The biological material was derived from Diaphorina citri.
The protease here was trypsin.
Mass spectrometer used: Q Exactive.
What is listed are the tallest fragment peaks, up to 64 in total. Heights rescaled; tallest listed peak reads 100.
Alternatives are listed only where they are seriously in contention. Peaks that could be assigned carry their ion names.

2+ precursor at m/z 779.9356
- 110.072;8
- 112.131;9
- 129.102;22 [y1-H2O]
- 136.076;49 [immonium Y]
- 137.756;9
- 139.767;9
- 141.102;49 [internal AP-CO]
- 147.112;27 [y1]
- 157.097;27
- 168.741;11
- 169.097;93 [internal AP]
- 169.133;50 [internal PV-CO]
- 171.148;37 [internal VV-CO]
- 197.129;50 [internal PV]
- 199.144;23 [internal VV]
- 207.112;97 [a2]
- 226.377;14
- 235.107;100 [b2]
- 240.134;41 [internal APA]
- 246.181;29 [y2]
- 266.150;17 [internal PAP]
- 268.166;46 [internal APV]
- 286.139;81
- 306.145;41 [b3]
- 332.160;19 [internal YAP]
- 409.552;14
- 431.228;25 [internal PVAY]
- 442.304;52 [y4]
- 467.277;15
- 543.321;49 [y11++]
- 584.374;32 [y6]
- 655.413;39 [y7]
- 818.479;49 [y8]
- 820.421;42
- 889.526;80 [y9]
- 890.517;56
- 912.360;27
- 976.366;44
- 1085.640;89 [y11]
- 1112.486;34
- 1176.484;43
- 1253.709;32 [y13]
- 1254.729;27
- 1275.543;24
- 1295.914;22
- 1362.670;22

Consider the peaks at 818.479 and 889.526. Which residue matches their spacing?
The interval measures 71.047 and matches alanine (A), residue mass 71.037.

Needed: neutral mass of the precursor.
1557.857 Da, calculated as (m/z − 1.00728) × 2.

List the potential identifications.
AYAPAPVAYAAAPVVK 99%

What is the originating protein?
Cuticle protein 7-like (LOC103519424, A0A1S3DIR9), residues 38 to 53.

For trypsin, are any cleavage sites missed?
None.